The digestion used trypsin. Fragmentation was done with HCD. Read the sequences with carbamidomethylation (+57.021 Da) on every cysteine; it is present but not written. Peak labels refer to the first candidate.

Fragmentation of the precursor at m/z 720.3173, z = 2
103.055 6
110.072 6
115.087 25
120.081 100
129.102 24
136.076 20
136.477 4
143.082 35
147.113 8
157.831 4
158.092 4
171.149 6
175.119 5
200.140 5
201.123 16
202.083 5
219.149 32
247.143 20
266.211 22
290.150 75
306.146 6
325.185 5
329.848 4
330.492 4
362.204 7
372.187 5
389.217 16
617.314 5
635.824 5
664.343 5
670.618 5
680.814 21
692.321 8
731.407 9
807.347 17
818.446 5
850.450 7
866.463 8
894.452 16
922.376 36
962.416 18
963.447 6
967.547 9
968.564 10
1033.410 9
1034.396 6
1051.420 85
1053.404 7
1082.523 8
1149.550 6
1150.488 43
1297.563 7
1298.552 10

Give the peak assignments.
- 115.087: a1
- 120.081: imm F
- 129.102: y1-H2O
- 143.082: b1
- 147.113: y1
- 202.083: int(NS)
- 219.149: int(FV-CO)
- 247.143: int(FV)
- 290.150: b2
- 362.204: y3
- 389.217: b3
- 692.321: y6
- 807.347: y7
- 922.376: y8
- 1033.410: y9-H2O
- 1034.396: y9-NH3
- 1051.420: y9
- 1150.488: y10
- 1297.563: y11

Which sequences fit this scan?
[Carbamyl]-VFVEDDENSSQK - 0.99